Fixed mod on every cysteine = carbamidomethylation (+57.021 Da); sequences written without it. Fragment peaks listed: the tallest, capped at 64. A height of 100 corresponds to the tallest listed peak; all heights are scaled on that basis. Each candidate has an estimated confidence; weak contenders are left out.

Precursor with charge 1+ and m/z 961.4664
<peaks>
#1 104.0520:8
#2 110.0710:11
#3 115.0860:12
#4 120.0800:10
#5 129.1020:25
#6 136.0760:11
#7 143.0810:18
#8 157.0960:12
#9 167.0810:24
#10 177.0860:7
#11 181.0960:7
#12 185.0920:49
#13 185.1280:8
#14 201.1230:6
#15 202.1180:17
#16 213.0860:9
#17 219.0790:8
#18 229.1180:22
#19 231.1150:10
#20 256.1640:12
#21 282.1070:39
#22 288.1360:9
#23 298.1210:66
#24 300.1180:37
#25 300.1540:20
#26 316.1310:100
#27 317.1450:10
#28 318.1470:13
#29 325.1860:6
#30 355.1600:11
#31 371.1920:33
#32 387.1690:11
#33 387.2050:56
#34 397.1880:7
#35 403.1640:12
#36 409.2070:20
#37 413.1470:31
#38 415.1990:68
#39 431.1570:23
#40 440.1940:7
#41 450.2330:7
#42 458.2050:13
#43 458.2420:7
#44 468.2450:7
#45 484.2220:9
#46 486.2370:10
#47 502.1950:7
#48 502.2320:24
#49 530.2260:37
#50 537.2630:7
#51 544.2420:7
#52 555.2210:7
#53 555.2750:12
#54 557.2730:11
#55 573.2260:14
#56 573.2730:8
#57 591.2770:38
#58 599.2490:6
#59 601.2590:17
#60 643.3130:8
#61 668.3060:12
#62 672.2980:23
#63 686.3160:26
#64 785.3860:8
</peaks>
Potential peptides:
1) AAIDPSMVSA 99%
PTMs: none
Calculated mass: 960.4586 Da
Error: +0.5 ppm
Intensity explained: 18%
Bonds covered: 7 of 9
From protein: Maspardin (SPG21, Q9NZD8)
Residues: 282-291
Measured neutral mass: 960.459 Da
Order not shown by the fragments: S9-A10
What each peak is: 177.0860 [y2], 591.2770 [y6], 143.0810 [b2], 256.1640 [b3], 371.1920 [b4], 468.2450 [b5], 555.2750 [b6], 686.3160 [b7], 785.3860 [b8], 573.2730 [y6-H2O], 450.2330 [b5-H2O], 537.2630 [b6-H2O], 668.3060 [b7-H2O], 115.0860 [a2], 104.0520 [imm. M]

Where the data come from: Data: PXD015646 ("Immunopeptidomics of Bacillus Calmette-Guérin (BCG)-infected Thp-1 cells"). The study looks for mycobacterial peptides presented by HLA molecules on THP-1 macrophages infected with BCG, to find new tuberculosis vaccine antigens. HLA class I (W6/32) peptides were eluted from infected cells under several conditions (live or heat-killed BCG, with or without IFN-gamma plus anti-IL10, harvested at 1 or 7 days). Each sample was split into two HPLC fraction pools. Sample details: organism: Homo sapiens infected with Mycobacterium bovis BCG; strain: THP-1; material: macrophage-like cells (PMA-differentiated); treatment: infection with BCG-GFP; extract: HLA class I-bound peptides (W6/32 immunoprecipitation); fraction: pooled even HPLC fractions. Undigested sample; no protease applied. The spectra were recorded on Orbitrap Fusion Lumos.